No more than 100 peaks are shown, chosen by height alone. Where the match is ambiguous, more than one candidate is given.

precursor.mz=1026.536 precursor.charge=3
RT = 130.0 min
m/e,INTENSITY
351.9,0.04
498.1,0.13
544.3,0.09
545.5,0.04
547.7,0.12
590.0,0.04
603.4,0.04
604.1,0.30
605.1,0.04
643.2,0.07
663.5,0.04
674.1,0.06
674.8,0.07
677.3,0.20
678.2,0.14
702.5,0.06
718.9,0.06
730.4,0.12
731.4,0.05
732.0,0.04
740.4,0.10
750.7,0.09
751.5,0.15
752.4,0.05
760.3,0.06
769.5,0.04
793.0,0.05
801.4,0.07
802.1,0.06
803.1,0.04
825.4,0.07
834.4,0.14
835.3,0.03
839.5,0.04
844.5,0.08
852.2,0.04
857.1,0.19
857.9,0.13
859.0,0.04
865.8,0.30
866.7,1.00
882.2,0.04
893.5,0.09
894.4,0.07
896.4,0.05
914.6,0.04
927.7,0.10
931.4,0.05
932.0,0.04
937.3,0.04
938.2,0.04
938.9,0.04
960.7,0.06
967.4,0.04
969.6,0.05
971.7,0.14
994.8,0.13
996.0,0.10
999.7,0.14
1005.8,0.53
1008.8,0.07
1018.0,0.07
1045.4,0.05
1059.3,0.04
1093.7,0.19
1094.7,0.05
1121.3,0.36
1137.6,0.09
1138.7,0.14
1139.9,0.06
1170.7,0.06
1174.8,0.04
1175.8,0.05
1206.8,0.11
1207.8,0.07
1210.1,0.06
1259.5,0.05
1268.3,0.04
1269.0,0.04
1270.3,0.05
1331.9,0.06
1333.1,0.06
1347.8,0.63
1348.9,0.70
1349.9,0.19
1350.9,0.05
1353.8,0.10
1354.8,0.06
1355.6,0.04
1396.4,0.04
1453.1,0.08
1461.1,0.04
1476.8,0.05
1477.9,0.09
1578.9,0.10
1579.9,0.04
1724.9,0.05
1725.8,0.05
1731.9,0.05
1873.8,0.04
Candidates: {"[+229.1629]-K[+229.1629]DYEVLFM[+15.9949]TEPIDEYSVQQLR": 0.99}
PTMs: a TMT 6/10/11-plex tag on the N-terminus, a TMT 6/10/11-plex tag on K1 and oxidation on M8; Formula: C133[13C]8H219N29[15N]2O43S; Calculated monoisotopic mass: 3076.5833 Da; Backbone bonds with an ion: 13 of 20; Precursor neutral mass: 3076.586 Da
Annotation:
- b2^2, 351.9
- b4^2, 498.1
- y4, 544.3
- b5^2, 547.7
- b6^2, 604.1
- b7^2, 677.3
- b2, 702.5
- y6, 730.4
- y6 iso1, 731.4
- b10-H2O^2, 857.1
- y7, 893.5
- b11^2, 914.6
- y15-H2O^2, 927.7
- b5, 1093.7
- b5 iso1, 1094.7
- y9, 1137.6
- b15^2, 1174.8
- b6, 1206.8
- b6 iso1, 1207.8
- b18^2, 1331.9
- y11, 1347.8
- b7, 1353.8
- b7 iso1, 1354.8
- y12, 1476.8
- y14, 1724.9
- y14 iso1, 1725.8

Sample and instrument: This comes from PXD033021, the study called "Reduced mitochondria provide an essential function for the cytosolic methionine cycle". Sample source (organism): Paratrimastix pyriformis. Sample conditions: material: cells; tmt channels: differential centrifugation subcellular fractions (LOPIT). Enzymatic digestion was performed using trypsin. Instrument = Orbitrap Fusion; fragmentation = CID. The fragment scans are low resolution (about ±0.5 m/z).